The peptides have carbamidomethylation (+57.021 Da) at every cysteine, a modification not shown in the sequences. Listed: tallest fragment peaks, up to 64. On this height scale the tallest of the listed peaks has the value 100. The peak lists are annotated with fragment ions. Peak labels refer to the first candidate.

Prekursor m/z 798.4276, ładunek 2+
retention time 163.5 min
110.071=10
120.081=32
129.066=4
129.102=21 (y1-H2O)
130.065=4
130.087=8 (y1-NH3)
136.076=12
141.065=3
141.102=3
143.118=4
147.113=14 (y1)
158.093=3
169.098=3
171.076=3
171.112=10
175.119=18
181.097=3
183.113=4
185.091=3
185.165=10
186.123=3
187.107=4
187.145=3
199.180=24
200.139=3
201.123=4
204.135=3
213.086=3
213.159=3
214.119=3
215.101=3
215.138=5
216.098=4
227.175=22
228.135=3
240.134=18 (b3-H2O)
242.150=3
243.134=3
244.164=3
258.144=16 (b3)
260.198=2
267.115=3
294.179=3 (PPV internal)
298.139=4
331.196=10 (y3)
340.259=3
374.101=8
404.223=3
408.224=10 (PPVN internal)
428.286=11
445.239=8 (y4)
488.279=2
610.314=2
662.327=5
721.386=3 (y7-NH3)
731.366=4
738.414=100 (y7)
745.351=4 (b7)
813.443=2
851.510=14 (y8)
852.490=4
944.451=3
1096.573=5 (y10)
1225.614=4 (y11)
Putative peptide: GSLLENMIPPVNPSK
P(correct): 99%
PTMs: none
Formula: C70H118N18O22S
Protein match: Calmegin (CLGN, A0A674H5G8)
Residues whose order the peaks leave open: G1-L3, N6-M7, P9-V11, P13-S14

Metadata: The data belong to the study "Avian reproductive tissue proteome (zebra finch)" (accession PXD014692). The sample was prepared from Taeniopygia guttata. Sample conditions: run type: fraction series; extract: RIPA buffer protein extract, SDS-PAGE in-gel tryptic digest. Digestion protease: trypsin. Note that the data were acquired on Q Exactive with HCD fragmentation.